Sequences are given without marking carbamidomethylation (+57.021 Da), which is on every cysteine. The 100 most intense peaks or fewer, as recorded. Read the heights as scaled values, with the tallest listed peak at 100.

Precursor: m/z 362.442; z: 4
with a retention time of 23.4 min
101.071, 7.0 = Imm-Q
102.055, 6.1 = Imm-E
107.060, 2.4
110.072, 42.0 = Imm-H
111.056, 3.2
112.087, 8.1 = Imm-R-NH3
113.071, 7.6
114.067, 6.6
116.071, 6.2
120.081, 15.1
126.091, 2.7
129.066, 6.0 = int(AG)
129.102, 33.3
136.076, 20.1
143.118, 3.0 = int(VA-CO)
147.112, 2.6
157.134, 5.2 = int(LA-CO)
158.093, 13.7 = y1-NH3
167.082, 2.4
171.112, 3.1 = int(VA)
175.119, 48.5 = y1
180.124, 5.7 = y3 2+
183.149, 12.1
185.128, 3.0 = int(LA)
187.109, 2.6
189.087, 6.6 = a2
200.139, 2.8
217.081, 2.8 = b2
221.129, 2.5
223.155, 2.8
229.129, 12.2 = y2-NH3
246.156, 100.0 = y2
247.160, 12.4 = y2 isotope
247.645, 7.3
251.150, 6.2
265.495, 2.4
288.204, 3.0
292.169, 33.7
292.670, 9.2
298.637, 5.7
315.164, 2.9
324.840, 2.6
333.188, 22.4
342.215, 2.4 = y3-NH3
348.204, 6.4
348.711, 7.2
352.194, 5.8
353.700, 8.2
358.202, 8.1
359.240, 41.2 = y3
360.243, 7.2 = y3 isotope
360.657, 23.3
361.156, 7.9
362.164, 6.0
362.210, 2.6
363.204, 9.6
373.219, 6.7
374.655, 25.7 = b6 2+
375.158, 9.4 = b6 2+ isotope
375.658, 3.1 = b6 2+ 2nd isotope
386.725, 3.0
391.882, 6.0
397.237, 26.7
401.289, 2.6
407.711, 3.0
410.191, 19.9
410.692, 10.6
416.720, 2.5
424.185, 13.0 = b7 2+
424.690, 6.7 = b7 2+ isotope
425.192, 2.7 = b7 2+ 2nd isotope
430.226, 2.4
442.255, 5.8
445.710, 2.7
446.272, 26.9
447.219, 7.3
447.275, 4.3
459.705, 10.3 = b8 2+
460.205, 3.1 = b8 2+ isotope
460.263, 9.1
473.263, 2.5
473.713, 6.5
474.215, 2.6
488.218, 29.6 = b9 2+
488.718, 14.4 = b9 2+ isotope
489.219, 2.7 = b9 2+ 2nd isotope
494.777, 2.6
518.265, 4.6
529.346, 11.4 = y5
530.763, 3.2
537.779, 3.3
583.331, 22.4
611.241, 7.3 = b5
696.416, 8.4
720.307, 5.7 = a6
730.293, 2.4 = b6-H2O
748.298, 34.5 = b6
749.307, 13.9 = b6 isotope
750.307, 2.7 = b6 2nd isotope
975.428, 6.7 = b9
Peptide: SEQHEHVAGLLAR
Match probability: 99%
Modifications: none | Molecular formula: C61H99N21O20 | Protein's organism: Homo sapiens | Residues whose order the peaks leave open: S1-E2, Q3-E5

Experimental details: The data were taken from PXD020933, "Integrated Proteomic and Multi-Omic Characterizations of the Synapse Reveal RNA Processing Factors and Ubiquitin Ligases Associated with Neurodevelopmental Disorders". The study's record names Homo sapiens and Mus musculus. Recorded for this sample: strain: hiPSC-derived induced neurons; material: induced neurons; time: 3 weeks; extract: postsynaptic density fraction. Digestion protease: trypsin. Acquired on Q Exactive with HCD.